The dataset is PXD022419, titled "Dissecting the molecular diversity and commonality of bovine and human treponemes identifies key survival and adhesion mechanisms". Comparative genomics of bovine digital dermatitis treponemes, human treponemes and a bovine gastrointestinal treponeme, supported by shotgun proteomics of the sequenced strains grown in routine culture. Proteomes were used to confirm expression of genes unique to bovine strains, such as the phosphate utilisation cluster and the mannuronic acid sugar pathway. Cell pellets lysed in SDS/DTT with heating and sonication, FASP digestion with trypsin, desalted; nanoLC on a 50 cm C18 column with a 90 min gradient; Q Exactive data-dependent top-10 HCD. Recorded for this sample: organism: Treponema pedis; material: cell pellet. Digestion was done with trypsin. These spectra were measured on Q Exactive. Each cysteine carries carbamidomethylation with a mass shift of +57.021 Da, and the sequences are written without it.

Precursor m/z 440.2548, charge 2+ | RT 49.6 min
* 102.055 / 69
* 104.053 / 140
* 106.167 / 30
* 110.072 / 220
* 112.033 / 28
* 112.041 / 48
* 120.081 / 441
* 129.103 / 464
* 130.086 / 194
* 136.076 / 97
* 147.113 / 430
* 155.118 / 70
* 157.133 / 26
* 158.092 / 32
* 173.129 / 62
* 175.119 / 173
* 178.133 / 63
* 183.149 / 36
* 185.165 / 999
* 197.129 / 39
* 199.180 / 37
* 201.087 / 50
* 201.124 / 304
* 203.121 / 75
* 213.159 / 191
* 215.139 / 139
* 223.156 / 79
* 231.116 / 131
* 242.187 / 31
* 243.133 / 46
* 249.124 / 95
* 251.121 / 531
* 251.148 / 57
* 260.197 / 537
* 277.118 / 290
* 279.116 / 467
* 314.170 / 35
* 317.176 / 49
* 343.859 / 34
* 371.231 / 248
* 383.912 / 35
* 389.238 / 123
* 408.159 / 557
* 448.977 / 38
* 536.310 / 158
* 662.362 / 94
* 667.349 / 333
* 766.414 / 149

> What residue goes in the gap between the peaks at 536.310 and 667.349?
Peak-to-peak difference 131.039; matches methionine (M), residue mass 131.040.

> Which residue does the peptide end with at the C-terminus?
K, that is, lysine.

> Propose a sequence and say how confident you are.
LVMFELK 0.99

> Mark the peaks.
102.055: Imm-E; 104.053: Imm-M; 120.081: Imm-F; 129.103: y1-H2O; 130.086: y1-NH3; 147.113: y1; 185.165: a2; 203.121: VM-CO internal; 213.159: b2; 215.139: EL-CO internal; 231.116: VM internal; 242.187: y2-H2O; 243.133: EL internal; 249.124: FE-CO internal; 251.121: MF-CO internal; 260.197: y2; 277.118: FE internal; 279.116: MF internal; 371.231: y3-H2O; 389.238: y3; 408.159: MFE internal; 536.310: y4; 667.349: y5; 766.414: y6

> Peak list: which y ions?
y1, y2, y3, y4, y5 and y6.

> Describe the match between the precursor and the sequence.
Error +1.7 ppm vs. calculated m/z 440.2541.

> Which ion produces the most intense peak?
The identity of the m/z 185.165 peak is a2: the first 2 residues (LV), charge 1+, minus CO.